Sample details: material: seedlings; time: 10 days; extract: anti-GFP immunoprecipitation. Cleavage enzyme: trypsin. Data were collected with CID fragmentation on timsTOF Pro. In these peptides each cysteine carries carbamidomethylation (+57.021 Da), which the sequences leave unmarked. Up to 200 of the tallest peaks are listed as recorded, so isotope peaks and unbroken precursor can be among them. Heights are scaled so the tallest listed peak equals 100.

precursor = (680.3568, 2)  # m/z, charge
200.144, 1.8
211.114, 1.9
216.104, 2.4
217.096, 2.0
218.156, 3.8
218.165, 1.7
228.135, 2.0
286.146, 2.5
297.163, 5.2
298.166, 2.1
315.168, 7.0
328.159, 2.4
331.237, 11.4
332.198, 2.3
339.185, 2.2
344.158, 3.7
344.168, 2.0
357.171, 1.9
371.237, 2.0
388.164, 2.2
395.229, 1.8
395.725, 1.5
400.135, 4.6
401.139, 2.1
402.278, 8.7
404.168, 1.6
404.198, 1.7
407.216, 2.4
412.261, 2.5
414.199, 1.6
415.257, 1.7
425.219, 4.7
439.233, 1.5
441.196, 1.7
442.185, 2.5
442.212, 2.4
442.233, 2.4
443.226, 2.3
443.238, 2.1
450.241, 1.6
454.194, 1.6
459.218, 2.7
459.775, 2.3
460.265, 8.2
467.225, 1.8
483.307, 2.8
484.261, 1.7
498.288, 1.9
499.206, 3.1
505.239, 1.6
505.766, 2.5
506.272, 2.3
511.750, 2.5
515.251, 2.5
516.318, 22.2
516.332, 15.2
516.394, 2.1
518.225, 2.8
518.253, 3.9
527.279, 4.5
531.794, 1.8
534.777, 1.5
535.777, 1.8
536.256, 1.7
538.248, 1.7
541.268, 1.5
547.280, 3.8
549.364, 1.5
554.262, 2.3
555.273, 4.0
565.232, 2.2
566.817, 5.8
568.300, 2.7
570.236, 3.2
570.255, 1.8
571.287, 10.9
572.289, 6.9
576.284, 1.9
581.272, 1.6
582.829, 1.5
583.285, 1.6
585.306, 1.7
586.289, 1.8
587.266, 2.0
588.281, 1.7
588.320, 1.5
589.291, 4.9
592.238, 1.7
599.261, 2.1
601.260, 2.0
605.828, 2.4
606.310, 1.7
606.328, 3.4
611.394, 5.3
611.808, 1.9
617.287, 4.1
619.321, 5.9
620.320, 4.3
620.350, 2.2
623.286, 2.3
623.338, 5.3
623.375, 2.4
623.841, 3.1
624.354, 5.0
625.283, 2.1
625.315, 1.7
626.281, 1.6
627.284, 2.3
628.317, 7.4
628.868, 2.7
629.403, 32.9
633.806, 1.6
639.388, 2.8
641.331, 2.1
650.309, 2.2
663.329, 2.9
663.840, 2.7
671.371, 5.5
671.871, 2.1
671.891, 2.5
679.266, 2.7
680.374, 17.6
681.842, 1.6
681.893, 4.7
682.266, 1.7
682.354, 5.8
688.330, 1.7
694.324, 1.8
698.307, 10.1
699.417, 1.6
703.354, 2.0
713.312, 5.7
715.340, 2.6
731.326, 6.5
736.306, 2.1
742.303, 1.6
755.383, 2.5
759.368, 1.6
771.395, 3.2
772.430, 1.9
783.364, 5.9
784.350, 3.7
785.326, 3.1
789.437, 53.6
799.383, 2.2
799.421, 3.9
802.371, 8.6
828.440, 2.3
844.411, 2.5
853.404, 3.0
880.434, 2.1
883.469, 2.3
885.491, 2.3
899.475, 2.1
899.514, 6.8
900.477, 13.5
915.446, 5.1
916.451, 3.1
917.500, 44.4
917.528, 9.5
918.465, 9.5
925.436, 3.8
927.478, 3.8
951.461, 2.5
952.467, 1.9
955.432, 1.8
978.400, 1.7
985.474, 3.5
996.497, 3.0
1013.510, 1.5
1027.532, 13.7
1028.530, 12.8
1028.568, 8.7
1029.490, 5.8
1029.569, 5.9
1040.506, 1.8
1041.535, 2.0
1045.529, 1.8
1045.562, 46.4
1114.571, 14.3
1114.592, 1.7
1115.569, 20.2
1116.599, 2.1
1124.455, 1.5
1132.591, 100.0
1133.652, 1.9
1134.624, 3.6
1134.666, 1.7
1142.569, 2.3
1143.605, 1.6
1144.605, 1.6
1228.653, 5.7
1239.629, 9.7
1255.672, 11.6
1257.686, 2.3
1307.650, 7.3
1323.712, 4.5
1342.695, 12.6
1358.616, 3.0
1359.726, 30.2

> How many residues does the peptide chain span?
A total of 12 residues.

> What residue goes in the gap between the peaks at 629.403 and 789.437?
Delta = 160.034; match: cysteine (C) with carbamidomethylation (residue mass 160.031).

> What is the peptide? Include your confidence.
NLSQQCLNALAK, confident, 99%

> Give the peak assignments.
| m/z | ion |
|---|---|
| 200.144 | a2 |
| 218.156 | y2 |
| 228.135 | b2 |
| 297.163 | b3-H2O |
| 298.166 | b3-H2O M+1 |
| 315.168 | b3 |
| 331.237 | y3 |
| 344.158 | int(SQQ) |
| 395.229 | y7(2+) |
| 402.278 | y4 |
| 412.261 | int(LNAL) |
| 425.219 | b4-H2O |
| 443.226 | b4 |
| 516.318 | y5 |
| 554.262 | b5-NH3 |
| 571.287 | b5 |
| 572.289 | b5 M+1 |
| 623.338 | y11(2+) |
| 623.841 | y11(2+) M+1 |
| 629.403 | y6 |
| 713.312 | b6-H2O |
| 731.326 | b6 |
| 789.437 | y7 |
| 844.411 | b7 |
| 900.477 | y8-NH3 |
| 917.500 | y8 |
| 1029.490 | b9 |
| 1045.562 | y9 |
| 1114.571 | y10-H2O |
| 1115.569 | y10-NH3 |
| 1132.591 | y10 |
| 1142.569 | b10 |
| 1228.653 | y11-NH3 |
| 1359.726 | parent |

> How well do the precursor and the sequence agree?
The error is +1.0 ppm relative to the theoretical m/z of 680.3561.

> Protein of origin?
Transketolase-1, chloroplastic (TKL-1, Q8RWV0), residues 435 to 446; number of other genes with the same peptide: 5.

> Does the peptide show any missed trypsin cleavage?
No site was missed.